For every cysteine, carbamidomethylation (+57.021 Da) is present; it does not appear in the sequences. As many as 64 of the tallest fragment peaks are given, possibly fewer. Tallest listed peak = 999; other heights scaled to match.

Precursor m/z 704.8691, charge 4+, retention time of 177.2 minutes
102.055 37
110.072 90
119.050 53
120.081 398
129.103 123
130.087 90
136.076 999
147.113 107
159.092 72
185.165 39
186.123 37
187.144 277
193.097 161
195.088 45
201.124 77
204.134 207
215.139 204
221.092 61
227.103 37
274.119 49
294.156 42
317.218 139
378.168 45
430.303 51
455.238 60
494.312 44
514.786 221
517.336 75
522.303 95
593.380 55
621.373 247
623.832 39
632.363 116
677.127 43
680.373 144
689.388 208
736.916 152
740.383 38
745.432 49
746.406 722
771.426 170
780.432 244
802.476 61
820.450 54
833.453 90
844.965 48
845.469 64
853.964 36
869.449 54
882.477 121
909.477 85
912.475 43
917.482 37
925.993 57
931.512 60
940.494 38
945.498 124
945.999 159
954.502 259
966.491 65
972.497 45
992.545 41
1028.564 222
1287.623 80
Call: TLIGHVPDQREIISFGSGYGGN(deam)SLLGK (confident, 99%)
Monoisotopic mass: 2815.4505 Da; Cleavages seen: 20 of 26; Protein's organism: Homo sapiens; Stretches of unproven order: T1-L2, I3-H5, P7-D8, Q9-E11
Fragment assignments: 102.055 is Imm-E, 110.072 is Imm-H, 120.081 is Imm-F, 129.103 is y1-H2O, 130.087 is y1-NH3, 136.076 is Imm-Y, 147.113 is y1, 186.123 is y2-H2O, 187.144 is a2, 193.097 is int GY-CO, 195.088 is int GH, 201.124 is int IS, 204.134 is y2, 215.139 is b2, 221.092 is int GY, 294.156 is int GHV, 317.218 is y3, 430.303 is y4, 455.238 is y9++, 494.312 is a5, 517.336 is y5, 522.303 is b5, 593.380 is a6, 621.373 is b6, 623.832 is b11++, 632.363 is y6, 680.373 is b12++, 689.388 is y7, 736.916 is b13++, 746.406 is y8, 771.426 is b14-H2O++, 780.432 is b14++, 833.453 is b8, 844.965 is b15-H2O++, 845.469 is b15-H2O++ 13C, 853.964 is b15++, 882.477 is b16++, 909.477 is y9, 917.482 is b17-NH3++, 925.993 is b17++, 945.498 is b18-H2O++, 945.999 is b18-NH3++, 954.502 is b18++, 966.491 is y10

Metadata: Organism: Homo sapiens. Recorded for this sample: method: Q Exactive, LC-MS/MS. Peptides were generated by digestion with trypsin. Peptides were fragmented with HCD.